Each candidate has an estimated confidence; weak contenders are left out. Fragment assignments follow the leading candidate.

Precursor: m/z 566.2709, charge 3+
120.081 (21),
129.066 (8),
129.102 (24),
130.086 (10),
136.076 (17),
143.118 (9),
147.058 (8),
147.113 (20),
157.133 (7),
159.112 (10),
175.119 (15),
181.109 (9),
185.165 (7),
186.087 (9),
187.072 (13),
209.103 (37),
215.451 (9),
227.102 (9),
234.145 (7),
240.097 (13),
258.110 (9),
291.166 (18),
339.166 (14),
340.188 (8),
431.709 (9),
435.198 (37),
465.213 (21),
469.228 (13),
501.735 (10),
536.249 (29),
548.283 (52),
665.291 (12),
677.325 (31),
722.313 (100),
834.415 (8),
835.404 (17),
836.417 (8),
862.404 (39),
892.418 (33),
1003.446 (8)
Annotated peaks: y1 +K (147.113); y2 +S (234.145); y3 +G (291.166); y4 +C[Propionamide] (465.213); y5 +A (536.249); y6 +E (665.291); y7 +G (722.313); y8 +L (835.404); y9 +G (892.418); b2 +HA (209.103); b4 +PE (435.198); b5 +I (548.283); b6 +E (677.325); b6++ (339.166); b8 +QG (862.404); b8++ (431.709); y1-H2O (129.102); y1-NH3 (130.086); y10-NH3 (1003.446); y10-H2O++ (501.735); a2 (181.109); a8 (834.415); internal QG (186.087); internal GE (187.072); internal PE (227.102); internal EQ-H2O (240.097); internal EQ (258.110); internal PEI (340.188); internal PEIE (469.228)
Matches:
1. HAPEIEQGLGEAC[Propionamide]GSK, probability 90%
Calculated mass: 1695.7886 Da; Backbone bonds with an ion: 13 of 15; From protein: N-acetyl-gamma-glutamyl-phosphate reductase (NAG-PR, D8LSF8); Taxon: Ectocarpus siliculosus; Order not shown by the fragments: H1-A2, P3-E4

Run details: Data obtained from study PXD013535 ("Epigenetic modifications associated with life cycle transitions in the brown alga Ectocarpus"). The origin of the sample is Ectocarpus siliculosus. Enzyme used for proteolysis: trypsin. Precursors were fragmented using HCD; instrument: Q Exactive HF-X.